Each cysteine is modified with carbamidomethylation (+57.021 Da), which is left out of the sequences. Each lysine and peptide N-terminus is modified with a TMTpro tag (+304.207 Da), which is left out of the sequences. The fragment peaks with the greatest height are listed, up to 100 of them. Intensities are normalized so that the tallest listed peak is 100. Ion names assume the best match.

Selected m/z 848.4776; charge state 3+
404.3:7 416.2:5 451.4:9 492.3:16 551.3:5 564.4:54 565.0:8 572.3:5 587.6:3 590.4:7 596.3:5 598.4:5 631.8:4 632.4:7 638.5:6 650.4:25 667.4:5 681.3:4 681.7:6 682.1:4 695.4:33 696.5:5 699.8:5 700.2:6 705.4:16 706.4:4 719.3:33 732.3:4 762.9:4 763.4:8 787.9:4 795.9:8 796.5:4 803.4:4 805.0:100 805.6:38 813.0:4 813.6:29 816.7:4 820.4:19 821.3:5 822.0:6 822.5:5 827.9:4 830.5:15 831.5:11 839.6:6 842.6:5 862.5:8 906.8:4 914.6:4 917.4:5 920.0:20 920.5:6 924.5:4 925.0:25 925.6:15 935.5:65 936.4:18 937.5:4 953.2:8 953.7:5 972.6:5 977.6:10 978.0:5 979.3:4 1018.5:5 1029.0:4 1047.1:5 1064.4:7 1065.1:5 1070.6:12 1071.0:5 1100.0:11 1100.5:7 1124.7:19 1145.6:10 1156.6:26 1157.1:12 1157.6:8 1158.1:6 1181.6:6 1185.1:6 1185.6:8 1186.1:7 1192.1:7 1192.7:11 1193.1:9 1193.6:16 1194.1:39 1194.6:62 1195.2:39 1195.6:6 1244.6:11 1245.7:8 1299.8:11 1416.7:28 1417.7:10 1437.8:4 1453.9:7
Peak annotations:
- y_1 +K, 451.4
- y_2 +F, 598.4
- y_3 +P, 695.4
- y_6 +GDK, 1299.8
- y_6^2+, 650.4
- y_9^2+ +PLV, 805.0
- y_10^2+ +D, 862.5
- y_11^2+ +D, 920.0
- y_12^2+ +N(+0.98), 977.6
- y_14^2+ +GE, 1070.6
- b_1 +V, 404.3
- b_3 +GE, 590.4
- b_4 +N(+0.98), 705.4
- b_5 +D, 820.4
- b_6 +D, 935.5
- b_8 +PL, 1145.6
- b_9 +V, 1244.6
- b_11 +GD, 1416.7
- b_12^2+ +K, 925.0
- b_14^2+ +PF, 1047.1
- b_3-H2O, 572.3
- b_5-NH3, 803.4
- b_6-H2O, 917.4
- b_8-H2O^2+ or y_4^2+, 564.4
- y_3 isotope, 696.5
- b_4 isotope, 706.4
- b_5 isotope, 821.3
- b_6 isotope, 936.4
- b_9 isotope, 1245.7
- b_11 isotope, 1417.7
Sequences that fit:
- VGEN(+0.98)DDPLVGDKPFK (confidence 99%)
Mods: deamidation on N4
Formula: C96[13C]21H186N20[15N]6O35
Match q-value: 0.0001
Protein: Peptidase S8/S53 domain-containing protein (KY5_5080, A0A291QEW0)
Precursor neutral mass: 2542.411 Da
Residues the ladder does not order: G2-E3, P7-L8, G10-D11

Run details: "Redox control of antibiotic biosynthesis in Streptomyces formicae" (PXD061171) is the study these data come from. The sample material stems from Streptomyces formicae. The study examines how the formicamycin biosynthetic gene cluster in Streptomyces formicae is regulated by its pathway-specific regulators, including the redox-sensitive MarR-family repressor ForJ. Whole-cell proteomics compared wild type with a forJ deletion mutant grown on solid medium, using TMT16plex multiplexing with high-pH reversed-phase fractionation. Sample details: material: whole-cell biomass; medium: SFM agar; time: 5 days growth. Peptides were produced with trypsin as the protease. These are CID spectra acquired on Orbitrap Eclipse. Fragment m/z values are accurate only to about 0.5.